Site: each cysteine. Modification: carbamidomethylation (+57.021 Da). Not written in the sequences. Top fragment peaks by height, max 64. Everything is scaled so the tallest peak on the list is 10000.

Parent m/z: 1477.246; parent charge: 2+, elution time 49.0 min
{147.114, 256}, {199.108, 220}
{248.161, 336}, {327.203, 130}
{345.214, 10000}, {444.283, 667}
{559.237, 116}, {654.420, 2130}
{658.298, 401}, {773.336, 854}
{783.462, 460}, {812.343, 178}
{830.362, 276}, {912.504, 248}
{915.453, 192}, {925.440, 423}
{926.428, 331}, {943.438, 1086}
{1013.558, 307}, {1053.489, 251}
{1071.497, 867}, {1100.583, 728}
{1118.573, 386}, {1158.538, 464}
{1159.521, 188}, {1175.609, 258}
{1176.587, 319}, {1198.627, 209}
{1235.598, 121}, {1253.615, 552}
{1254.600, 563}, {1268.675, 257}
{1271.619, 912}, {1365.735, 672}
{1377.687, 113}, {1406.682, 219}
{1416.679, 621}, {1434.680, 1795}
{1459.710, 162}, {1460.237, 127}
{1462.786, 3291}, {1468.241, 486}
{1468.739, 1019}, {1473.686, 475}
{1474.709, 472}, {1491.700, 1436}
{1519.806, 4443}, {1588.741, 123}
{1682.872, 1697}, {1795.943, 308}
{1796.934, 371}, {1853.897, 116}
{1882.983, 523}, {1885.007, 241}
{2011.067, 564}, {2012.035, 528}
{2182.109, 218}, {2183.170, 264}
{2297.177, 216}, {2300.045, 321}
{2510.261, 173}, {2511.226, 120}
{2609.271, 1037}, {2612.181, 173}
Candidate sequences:
#1 LSQDDVN[Deamidated]GIQSLYGPPPASTEEPLVPTK | very strong, 99%
Formula: C130H205N31O47
Calculated monoisotopic mass: 2952.4604 Da
Explained intensity: 90%
Bonds covered: 22 of 27
Protein match: Stromelysin-2 (MMP10, P09238)
Location: 250-277
Observed mass: 2952.477 Da
Ions assigned: 147.11 y1, 199.11 internal PT, 248.16 y2, 327.20 y3-H2O, 345.21 y3, 444.28 y4, 559.24 b5, 654.42 y6, 658.30 b6, 773.34 b7, 783.46 y7, 812.34 b8-H2O, 830.36 b8, 912.50 y8, 925.44 b9-H2O, 943.44 b9, 1013.56 y9, 1053.49 b10-H2O, 1071.50 b10, 1100.58 y10, 1158.54 b11, 1253.62 b12-H2O, 1254.60 b12-NH3, 1268.68 y12, 1271.62 b12, 1365.74 y13, 1406.68 a13, 1416.68 b13-H2O, 1434.68 b13, 1462.79 y14, 1468.24 parent-H2O 2+, 1468.74 parent-NH3 2+, 1473.69 b14-H2O, 1491.70 b14, 1519.81 y15, 1588.74 b15, 1682.87 y16, 1795.94 y17, 1796.93 y17 iso1, 1853.90 b18, 1882.98 y18, 2011.07 y19, 2300.05 b22, 2510.26 y24, 2609.27 b25

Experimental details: The analysed material came from Homo sapiens. Digested with trypsin. These are HCD spectra.